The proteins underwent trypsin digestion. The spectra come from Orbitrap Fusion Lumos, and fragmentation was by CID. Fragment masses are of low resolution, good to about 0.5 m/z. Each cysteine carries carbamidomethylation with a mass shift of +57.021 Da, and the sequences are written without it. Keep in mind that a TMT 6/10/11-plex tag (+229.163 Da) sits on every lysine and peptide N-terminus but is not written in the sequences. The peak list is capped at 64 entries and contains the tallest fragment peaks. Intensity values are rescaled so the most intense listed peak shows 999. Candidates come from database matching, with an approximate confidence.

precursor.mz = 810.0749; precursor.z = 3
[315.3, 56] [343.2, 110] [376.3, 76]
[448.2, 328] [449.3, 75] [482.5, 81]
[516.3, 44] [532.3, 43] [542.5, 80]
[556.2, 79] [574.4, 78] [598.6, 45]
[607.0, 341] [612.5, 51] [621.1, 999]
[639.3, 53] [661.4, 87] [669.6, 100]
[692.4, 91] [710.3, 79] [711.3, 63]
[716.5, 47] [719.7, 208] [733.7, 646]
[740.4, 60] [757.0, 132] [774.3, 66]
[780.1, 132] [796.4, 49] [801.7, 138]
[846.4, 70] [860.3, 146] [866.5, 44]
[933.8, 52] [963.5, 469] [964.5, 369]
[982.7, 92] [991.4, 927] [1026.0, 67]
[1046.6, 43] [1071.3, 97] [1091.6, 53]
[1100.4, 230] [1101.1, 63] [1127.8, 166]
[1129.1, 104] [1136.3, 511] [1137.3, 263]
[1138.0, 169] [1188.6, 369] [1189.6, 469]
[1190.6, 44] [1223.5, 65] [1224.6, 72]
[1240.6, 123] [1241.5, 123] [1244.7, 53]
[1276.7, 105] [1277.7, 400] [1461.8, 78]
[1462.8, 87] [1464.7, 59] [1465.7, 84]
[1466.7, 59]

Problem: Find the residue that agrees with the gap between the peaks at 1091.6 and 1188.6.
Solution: The two peaks differ by 97.0; this matches proline (P), residue mass 97.1.

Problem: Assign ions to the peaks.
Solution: y3 +CLR = 448.2, y5 +FD = 710.3, y7 +GV = 866.5, y8 +P = 963.5, y8++ = 482.5, y9 +Q = 1091.6, y10 +P = 1188.6, b9 = 1240.6, b9++ = 621.1, b10++ +P = 669.6, b11 +Q = 1465.7, b11++ = 733.7, b14++ +PGV = 860.3, b16++ +FD = 991.4, b17++ +C = 1071.3, b18++ +L = 1127.8, b4-NH3 = 740.4, b13-H2O++ = 801.7, y3 13C = 449.3, y8 13C = 964.5, b11 13C = 1466.7

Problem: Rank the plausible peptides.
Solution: {"PCNRPSGLEPQPGVFDCLR": "99%"}